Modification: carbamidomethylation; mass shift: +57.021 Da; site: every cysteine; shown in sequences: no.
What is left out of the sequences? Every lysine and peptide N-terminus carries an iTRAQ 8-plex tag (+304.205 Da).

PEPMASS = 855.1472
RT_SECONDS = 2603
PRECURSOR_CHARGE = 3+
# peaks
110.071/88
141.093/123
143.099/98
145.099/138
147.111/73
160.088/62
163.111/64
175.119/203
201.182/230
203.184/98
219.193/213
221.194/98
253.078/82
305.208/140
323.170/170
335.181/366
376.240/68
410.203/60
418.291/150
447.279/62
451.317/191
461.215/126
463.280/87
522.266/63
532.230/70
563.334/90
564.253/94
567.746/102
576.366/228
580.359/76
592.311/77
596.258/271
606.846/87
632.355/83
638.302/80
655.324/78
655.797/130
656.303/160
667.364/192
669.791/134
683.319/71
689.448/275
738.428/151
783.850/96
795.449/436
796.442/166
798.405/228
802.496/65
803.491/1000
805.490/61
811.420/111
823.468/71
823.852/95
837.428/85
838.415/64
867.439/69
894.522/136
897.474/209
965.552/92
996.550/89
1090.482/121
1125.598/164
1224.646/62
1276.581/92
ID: SAIINPPQSCILAVGGTEK, probability 99%
PTMs: only the fixed ones; Formula: C98[13C]14H191N29[15N]2O34S; Calculated mass: 2562.4301 Da; Mass error: -4.0 ppm; Explained intensity: 34%; Cleavages seen: 10 of 18; Taxon: Penaeus vannamei; Observed mass: 2562.420 Da
Fragment matches:
* 803.491 = b5
* 795.449 = y5
* 689.448 = b4
* 576.366 = b3
* 451.317 = y1
* 323.170 = int(PPQ)
* 738.428 = y4
* 894.522 = y6
* 965.552 = y7
* 563.334 = y2-NH3
* 463.280 = b2
* 580.359 = y2
* 683.319 = int(PPQSCI)
* 410.203 = int(PPQS)

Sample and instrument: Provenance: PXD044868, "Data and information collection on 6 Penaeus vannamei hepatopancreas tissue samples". Material from Penaeus vannamei was analysed. The sample: material: hepatopancreas; treatment: white spot syndrome virus infection; time: 12 h post infection. Proteins were cut into peptides with trypsin. Note that the instrument was Q Exactive HF.